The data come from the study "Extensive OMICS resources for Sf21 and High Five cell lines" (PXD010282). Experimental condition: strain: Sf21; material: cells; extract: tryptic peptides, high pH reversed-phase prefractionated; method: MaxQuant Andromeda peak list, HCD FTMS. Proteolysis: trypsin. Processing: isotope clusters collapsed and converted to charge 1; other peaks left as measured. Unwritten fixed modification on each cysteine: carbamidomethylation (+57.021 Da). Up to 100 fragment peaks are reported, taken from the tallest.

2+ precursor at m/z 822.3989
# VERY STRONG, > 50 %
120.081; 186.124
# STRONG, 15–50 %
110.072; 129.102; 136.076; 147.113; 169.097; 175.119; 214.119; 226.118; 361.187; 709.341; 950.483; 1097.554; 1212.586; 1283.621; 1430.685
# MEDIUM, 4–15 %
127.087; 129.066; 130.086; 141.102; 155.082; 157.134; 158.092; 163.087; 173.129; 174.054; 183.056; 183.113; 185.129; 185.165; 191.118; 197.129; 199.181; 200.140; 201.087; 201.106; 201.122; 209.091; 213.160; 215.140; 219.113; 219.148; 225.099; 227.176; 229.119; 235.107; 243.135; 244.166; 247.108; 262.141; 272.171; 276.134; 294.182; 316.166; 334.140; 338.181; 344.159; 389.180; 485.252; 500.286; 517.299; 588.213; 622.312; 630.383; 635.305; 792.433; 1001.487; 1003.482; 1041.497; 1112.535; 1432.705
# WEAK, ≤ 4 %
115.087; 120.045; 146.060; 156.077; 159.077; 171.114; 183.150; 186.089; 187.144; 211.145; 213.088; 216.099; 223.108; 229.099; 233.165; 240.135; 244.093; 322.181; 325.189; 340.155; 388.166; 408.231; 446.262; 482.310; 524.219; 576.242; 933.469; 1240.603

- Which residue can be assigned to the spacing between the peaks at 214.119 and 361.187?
  That is a gap of 147.068, so it matches phenylalanine (F) (residue mass 147.068).

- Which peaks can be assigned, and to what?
  y1 +R 175.119
y2 +Y 338.181
y3 +F 485.252
y4 +H 622.312
y5 +S 709.341
y7 +QI 950.483
y8 +F 1097.554
y9 +D 1212.586
y10 +A 1283.621
y11 +F 1430.685
b2 +NV 214.119
b3 +F 361.187
y1-NH3 158.092
b3-NH3 344.159
a2 186.124
IS-CO internal 173.129
IS-H2O internal 183.113
FA-CO internal 191.118
IS internal 201.122
FA internal 219.113
SH internal 225.099
FQ internal 276.134
FAD internal 334.140
Imm-H 110.072
Imm-F 120.081
Imm-Y 136.076

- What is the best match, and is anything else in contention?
  NVFADFQISHFYR 99%

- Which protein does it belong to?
  DNA polymerase epsilon catalytic subunit (LOC118275632, A0A9R0DDN0, Spodoptera frugiperda), residues 1820 to 1832; the same sequence is also encoded elsewhere (other genes: 2).

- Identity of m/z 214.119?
  mz=214.119; ion=b2; description=the first 2 residues (NV), charge 1+

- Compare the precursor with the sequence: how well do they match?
  The calculated value is m/z 822.4019, and the resulting error is -3.6 ppm.

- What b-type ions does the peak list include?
  b2 and b3.